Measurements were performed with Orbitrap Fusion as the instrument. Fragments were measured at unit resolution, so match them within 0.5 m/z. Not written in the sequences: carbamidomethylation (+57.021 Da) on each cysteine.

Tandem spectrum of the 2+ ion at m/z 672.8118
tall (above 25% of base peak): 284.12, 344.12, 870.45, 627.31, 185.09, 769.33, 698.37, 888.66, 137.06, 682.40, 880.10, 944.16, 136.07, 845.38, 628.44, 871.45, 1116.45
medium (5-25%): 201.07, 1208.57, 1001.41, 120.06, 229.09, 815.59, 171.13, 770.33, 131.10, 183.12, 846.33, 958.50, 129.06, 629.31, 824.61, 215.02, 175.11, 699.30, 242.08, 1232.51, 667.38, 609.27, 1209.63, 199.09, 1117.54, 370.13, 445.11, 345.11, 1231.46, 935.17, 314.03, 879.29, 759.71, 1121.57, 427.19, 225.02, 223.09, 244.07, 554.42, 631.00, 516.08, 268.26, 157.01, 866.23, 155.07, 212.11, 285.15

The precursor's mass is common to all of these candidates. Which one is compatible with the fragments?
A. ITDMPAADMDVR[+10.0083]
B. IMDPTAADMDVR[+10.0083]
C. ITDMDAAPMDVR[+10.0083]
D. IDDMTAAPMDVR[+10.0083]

D; IDDMTAAPMDVR[+10.0083]. A count of matched b and y ions gives 6 for A, 7 for B, 8 for C and 12 for D.

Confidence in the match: 0.99
Labelled peaks:
185.09	y1
201.07	a2
229.09	b2
284.12	y2
344.12	b3
609.27	y5-18
627.31	y5
628.44	y5 M+1
698.37	y6
699.30	y6 M+1
769.33	y7
770.33	y7 M+1
870.45	y8
871.45	y8 M+1
1001.41	y9
1116.45	y10
1117.54	y10 M+1
1231.46	y11